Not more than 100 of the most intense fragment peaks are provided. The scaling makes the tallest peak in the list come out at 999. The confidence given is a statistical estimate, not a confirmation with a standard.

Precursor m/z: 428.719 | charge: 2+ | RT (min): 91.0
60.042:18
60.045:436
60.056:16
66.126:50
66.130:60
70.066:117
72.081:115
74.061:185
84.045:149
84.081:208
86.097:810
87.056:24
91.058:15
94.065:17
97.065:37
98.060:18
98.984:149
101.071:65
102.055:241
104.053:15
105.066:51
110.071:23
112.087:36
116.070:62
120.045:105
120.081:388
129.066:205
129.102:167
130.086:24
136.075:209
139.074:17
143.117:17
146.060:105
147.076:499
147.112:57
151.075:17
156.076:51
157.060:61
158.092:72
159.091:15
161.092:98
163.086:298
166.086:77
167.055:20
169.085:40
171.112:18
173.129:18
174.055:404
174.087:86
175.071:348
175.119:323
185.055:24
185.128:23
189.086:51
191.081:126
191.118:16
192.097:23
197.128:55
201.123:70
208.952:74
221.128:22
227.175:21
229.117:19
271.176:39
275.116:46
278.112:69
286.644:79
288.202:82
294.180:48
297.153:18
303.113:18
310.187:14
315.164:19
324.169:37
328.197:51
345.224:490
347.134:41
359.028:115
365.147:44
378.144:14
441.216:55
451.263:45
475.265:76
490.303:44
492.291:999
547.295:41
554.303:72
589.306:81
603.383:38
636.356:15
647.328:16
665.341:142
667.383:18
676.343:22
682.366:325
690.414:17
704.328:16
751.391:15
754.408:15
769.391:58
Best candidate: SSW[+3.9949]FGLR
Confidence: highly likely, 90%
Chemical formula: C39H57N11O11 | Matched intensity: 52% | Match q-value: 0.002 | Protein: Rab11 family-interacting protein 5 (Rab11fip5, Q8R361) | Species: Mus musculus | Residues whose order the peaks leave open: none
Fragment matches: 60.045 -> a1, 86.097 -> Imm-L/I, 112.087 -> Imm-R-NH3, 120.081 -> Imm-F, 143.117 -> int GL-CO, 147.076 -> a2, 157.060 -> b2-H2O, 158.092 -> y1-NH3, 159.091 -> Imm-W, 171.112 -> int GL, 175.071 -> b2, 175.119 -> y1, 271.176 -> y2-NH3, 278.112 -> int SW[+3.9949], 288.202 -> y2, 328.197 -> y3-NH3, 345.224 -> y3, 347.134 -> b3-H2O, 365.147 -> b3, 475.265 -> y4-NH3, 492.291 -> y4, 665.341 -> y5-NH3, 682.366 -> y5, 751.391 -> y6-H2O, 769.391 -> y6

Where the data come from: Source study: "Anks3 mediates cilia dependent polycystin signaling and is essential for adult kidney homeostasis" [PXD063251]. The sample under study is from Mus musculus. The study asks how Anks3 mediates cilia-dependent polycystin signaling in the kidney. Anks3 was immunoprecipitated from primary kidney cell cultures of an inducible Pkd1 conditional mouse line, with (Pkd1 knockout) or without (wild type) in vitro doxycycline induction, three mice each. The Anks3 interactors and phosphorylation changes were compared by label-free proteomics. Experimental condition: strain: Pkd1 flox/flox; Pax8rtTA; TetOCre; material: primary kidney cell culture; extract: anti-Anks3 immunoprecipitate, 75 kDa gel band. The protein sample was treated with trypsin for digestion. Spectra from Q Exactive Plus.